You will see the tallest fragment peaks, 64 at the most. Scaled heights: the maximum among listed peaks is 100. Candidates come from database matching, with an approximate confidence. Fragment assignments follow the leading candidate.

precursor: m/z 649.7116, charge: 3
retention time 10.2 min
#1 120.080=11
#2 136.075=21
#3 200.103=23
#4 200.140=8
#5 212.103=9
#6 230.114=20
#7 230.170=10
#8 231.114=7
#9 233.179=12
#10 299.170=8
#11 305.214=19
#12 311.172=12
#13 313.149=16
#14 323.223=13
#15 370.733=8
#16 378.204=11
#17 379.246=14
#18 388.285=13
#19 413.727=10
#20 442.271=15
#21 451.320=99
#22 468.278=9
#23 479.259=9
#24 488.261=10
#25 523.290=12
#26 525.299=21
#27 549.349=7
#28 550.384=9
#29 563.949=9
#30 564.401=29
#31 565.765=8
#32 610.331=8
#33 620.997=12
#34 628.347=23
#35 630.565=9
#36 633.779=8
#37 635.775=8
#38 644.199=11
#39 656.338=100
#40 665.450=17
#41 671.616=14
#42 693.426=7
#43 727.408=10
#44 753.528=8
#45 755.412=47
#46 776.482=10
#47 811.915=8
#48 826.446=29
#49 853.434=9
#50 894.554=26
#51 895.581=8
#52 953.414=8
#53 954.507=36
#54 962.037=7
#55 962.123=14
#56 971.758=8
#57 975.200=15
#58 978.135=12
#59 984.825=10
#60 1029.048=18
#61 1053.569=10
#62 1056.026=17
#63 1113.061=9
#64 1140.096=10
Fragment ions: {"451.320": "y1", "564.401": "y2", "665.450": "y3", "894.554": "y5", "468.278": "b1", "525.299": "b2", "656.338": "b3", "755.412": "b4", "826.446": "b5", "954.507": "b6", "1053.569": "b7", "776.482": "y4-NH3", "628.347": "a3", "727.408": "a4", "200.103": "int(AQ)", "212.103": "int(TQ-H2O)", "230.114": "int(TQ)", "231.114": "int(MV)", "299.170": "int(VAQ)", "136.075": "Y immonium", "305.214": "intact tag"}
Plausible peptides:
#1 (tmtpro)-YGMVAQVTQTLK(tmtpro), 99%
Molecular formula: C75[13C]14H149N17[15N]4O24S
Error: -1.4 ppm
Matched intensity: 56%
Bond coverage: 10 of 11
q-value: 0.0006
Protein's organism: Homo sapiens

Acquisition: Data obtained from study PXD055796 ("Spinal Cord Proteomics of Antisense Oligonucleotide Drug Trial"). This one is from Homo sapiens. Experimental condition: run type: fraction series; material: spinal cord tissue; extract: high-pH reversed-phase peptide fraction; fraction: 25. For digestion, trypsin was used. Peptides were fragmented with HCD and the spectra were recorded on Orbitrap Astral.